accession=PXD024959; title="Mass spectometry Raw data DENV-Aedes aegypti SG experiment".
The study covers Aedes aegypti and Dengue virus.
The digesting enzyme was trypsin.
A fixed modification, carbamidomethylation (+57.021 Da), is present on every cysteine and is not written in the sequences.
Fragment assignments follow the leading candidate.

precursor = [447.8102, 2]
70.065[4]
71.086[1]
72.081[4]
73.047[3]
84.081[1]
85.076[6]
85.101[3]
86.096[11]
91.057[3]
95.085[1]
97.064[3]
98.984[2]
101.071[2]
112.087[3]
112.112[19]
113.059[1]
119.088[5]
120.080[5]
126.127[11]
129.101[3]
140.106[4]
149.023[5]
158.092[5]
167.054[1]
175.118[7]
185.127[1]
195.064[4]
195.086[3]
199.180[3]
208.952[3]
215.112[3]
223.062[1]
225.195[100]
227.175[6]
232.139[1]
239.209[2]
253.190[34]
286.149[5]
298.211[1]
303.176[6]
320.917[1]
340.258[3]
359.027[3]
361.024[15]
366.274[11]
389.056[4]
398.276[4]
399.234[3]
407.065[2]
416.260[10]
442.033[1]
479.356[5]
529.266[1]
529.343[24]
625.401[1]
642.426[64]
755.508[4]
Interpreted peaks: y1 +R (175.118) | y2 +G (232.139) | y3 +A (303.176) | y4 +L (416.260) | y5 +L (529.343) | y6 +I (642.426) | y7 +L (755.508) | b1 +[+26.0157]-I (140.106) | b2 +L (253.190) | b3 +I (366.274) | b4 +L (479.356) | y1-NH3 (158.092) | y2-NH3 (215.112) | y3-NH3 (286.149) | y4-NH3 (399.234) | y6-NH3 (625.401) | a1 (112.112) | a2 (225.195) | int. LA (185.127) | int. LI-CO (199.180) | int. LI (227.175) | int. LLA (298.211) | int. LIL (340.258) | imm(L/I) (86.096) | imm(R-NH3) (112.087)
Peptide: [+26.0157]-ILILLAGR, probability 45%; [+26.0157]-LLLLLAGR, probability 45%